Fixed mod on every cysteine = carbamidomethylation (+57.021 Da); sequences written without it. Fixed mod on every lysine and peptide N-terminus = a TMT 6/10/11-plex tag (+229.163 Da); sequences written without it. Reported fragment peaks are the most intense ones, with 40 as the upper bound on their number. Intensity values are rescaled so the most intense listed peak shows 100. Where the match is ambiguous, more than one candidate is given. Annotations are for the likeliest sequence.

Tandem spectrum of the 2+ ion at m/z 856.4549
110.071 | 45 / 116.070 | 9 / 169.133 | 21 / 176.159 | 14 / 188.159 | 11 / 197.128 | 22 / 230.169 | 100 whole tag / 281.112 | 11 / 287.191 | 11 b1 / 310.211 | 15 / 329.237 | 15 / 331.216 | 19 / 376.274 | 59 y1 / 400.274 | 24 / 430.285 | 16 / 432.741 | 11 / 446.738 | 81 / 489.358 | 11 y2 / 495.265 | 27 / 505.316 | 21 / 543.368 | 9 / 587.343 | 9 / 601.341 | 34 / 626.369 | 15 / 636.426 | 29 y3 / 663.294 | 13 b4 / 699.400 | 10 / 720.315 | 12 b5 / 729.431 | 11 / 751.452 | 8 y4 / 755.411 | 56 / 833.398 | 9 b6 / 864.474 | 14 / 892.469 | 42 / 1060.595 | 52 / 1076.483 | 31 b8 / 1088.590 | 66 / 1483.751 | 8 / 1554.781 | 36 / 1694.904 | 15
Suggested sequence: GCSQ(deam)GLQDFIK (very strong)
PTMs: deamidation on Q4 | Theoretical neutral mass: 1710.9017 Da | Precursor mass error: -3.7 ppm | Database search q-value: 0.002 | From protein: Tetraspanin (NEMVEDRAFT_v1g233307, A7SK24) | Location: 198-208 | Protein's organism: Nematostella vectensis | Precursor neutral mass: 1710.895 Da

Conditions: Sample organism: Nematostella vectensis. Recorded for this sample: material: decellularized mesoglea (extracellular matrix). Digestion enzyme: trypsin. Run on Q Exactive.